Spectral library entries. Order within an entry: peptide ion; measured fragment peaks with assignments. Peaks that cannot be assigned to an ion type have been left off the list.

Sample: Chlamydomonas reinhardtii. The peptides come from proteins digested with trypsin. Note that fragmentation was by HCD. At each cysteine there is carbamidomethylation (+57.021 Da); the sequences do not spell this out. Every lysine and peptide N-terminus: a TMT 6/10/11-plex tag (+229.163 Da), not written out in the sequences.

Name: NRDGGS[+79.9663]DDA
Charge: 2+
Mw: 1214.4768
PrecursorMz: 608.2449
mz: [205.081, 230.170, 344.212, 365.195, 399.705, 457.219, 514.732, 559.256, 598.313, 655.335, 712.355]
i: [8, 10, 7, 10, 25, 90, 88, 100, 21, 20, 9]
ann: ["y2+", "intact tag", "b1+", "b5++", "b6-H3PO4++", "b7-H3PO4++", "b8-H3PO4++", "p-H3PO4++", "b3-NH3+", "b4-NH3+", "b5-NH3+"]
Match probability: 0.99

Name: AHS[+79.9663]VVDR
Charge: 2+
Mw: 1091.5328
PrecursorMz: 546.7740
mz: [110.071, 112.087, 158.091, 175.118, 230.169, 273.117, 273.211, 290.144, 301.205, 303.680, 389.212, 410.268, 410.727, 438.263, 488.280, 497.783, 557.300, 606.353, 694.358, 705.419, 820.450]
i: [4, 6, 5, 43, 17, 3, 7, 3, 8, 8, 2, 3, 4, 4, 4, 100, 4, 8, 8, 5, 13]
ann: ["imm(H)", "imm(R-NH3)", "y1-NH3+", "y1+", "intact tag", "y2-NH3+", "a1+", "y2+", "b1+", "b4-H3PO4++", "y3+", "a2+", "b6-H3PO4++", "b2+", "y4+", "p-H3PO4++", "y5-H3PO4+", "b4-H3PO4+", "y6-H3PO4+", "b5-H3PO4+", "b6-H3PO4+"]
Match probability: 0.99

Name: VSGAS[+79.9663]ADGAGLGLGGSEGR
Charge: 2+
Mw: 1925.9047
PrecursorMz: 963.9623
mz: [112.087, 158.092, 175.118, 230.169, 232.139, 301.242, 329.237, 416.268, 473.292, 544.328, 613.349, 684.386, 799.411, 902.473, 914.965, 927.466, 1012.511, 1030.522, 1145.556, 1500.694]
i: [7, 6, 38, 97, 22, 18, 33, 6, 9, 8, 8, 6, 26, 6, 100, 8, 7, 66, 6, 19]
ann: ["imm(R-NH3)", "y1-NH3+", "y1+", "intact tag", "y2+", "a1+", "b1+", "b2+", "b3+", "b4+", "b5-H3PO4+", "b6-H3PO4+", "b7-H3PO4+", "y10+", "p-H3PO4++", "b9-H3PO4+", "y12-H2O+", "y12+", "y13+", "y18-H3PO4+"]
Match probability: 0.99

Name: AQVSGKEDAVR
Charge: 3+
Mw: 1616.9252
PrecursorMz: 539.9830
mz: [112.086, 158.091, 175.118, 230.169, 273.211, 301.206, 345.223, 429.264, 442.238, 460.250, 528.333, 545.805, 579.844, 615.365, 637.359, 672.879, 722.404, 1090.599]
i: [12, 14, 89, 83, 19, 19, 68, 29, 9, 11, 11, 12, 11, 5, 100, 28, 11, 5]
ann: ["imm(R-NH3)", "y1-NH3+", "y1+", "intact tag", "a1+", "b1+", "y3+", "b2+", "y4-H2O+", "y4+", "b3+", "y8++", "b7++", "b4+", "b8++", "b9++", "b10++", "y8+"]
Match probability: 0.99

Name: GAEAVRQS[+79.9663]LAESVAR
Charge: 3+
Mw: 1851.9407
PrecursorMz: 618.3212
mz: [112.087, 158.092, 175.118, 229.129, 230.169, 358.227, 407.242, 432.256, 487.270, 505.781, 558.305, 585.661, 597.840, 632.336, 657.376, 662.366, 705.881, 745.416]
i: [23, 24, 100, 12, 100, 11, 17, 17, 26, 7, 35, 46, 11, 14, 17, 13, 26, 13]
ann: ["imm(R-NH3)", "y1-NH3+", "y1+", "y2-NH3+", "intact tag", "b2+", "b6++", "y4+", "b3+", "b8-H3PO4++", "b4+", "p-H3PO4+++", "b10-H3PO4++", "y6+", "b5+", "b11-H3PO4++", "b12-H3PO4++", "y7+"]
Match probability: 0.99